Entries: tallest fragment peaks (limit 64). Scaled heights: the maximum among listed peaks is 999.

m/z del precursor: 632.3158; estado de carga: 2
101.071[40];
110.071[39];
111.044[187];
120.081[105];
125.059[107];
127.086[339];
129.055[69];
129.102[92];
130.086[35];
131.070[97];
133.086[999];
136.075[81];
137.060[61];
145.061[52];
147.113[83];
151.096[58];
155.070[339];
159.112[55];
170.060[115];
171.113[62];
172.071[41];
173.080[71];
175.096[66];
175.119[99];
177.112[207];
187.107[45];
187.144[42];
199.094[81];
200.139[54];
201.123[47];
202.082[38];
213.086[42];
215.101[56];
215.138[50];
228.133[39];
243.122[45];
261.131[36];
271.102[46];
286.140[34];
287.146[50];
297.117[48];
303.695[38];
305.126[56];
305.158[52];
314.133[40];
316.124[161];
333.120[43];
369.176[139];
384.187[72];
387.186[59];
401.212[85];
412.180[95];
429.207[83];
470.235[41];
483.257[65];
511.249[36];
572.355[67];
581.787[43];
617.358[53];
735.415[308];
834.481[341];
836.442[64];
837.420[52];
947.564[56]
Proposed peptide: TPDLNAFADATK [high, 90%]
Formula: C55H86N14O20 | Calculated mass: 1262.6143 Da | Precursor mass error: +2.2 ppm | Intensity explained: 9% | Bonds covered: 4 of 11 | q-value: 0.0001 | Measured neutral mass: 1262.617 Da | Stretches of unproven order: P2-D3, N5-T11
Annotation: 120.081 is imm(F) | 129.102 is y1-H2O | 130.086 is y1-NH3 | 147.113 is y1 | 171.113 is a2 | 286.140 is a3 | 314.133 is b3 | 581.787 is y11²⁺ | 837.420 is y8

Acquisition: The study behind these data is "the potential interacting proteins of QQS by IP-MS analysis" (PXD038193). This one is from Arabidopsis thaliana. Conditions of this sample: material: anthers; time: flower stage 12-15; genotype: wild type; extract: anti-FLAG immunoprecipitation. Peptides were generated by digestion with trypsin. The instrument was LTQ, and the fragmentation method was HCD.